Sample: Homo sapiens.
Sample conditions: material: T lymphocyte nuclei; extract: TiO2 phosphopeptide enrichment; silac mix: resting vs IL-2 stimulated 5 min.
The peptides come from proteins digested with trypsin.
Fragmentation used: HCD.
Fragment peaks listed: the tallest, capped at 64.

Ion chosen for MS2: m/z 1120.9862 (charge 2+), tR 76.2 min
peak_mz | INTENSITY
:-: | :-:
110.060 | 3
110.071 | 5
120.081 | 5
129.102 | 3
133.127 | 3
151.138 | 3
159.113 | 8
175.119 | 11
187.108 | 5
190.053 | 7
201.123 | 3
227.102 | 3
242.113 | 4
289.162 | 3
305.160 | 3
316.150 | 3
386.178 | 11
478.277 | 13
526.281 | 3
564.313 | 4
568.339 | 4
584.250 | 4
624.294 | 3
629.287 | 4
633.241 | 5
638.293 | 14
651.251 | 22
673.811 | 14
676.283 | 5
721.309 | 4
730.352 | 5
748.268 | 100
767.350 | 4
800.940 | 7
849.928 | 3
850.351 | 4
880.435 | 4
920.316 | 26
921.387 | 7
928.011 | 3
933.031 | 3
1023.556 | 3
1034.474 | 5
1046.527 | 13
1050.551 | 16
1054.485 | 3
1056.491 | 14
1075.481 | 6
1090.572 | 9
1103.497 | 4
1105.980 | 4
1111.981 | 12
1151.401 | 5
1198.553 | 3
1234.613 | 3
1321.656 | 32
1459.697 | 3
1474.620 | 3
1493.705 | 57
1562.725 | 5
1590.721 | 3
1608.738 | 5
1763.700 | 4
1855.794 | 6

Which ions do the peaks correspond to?
120.081 immonium F | 175.119 y(1)+ | 242.113 internal-GSP | 305.160 y(2)-NH3+ | 386.178 b(4)+ | 478.277 y(4)+ | 633.241 b(6)+ | 748.268 b(7)+ | 767.350 y(6)+ | 880.435 y(7)+ | 920.316 b(9)+ | 1090.572 y(9)+ | 1111.981 precursor-H2O++ | 1151.401 b(12)+ | 1234.613 y(11)+ | 1321.656 y(12)+ | 1474.620 b(15)+ | 1493.705 y(14)+ | 1590.721 y(15)-H2O+ | 1608.738 y(15)+ | 1763.700 b(17)+ | 1855.794 y(17)+

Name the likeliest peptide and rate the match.
#1 GGRDSC[Carbamidomethyl]N[Deamidated]GDSGSPLLC[Carbamidomethyl]EGVFR - 99%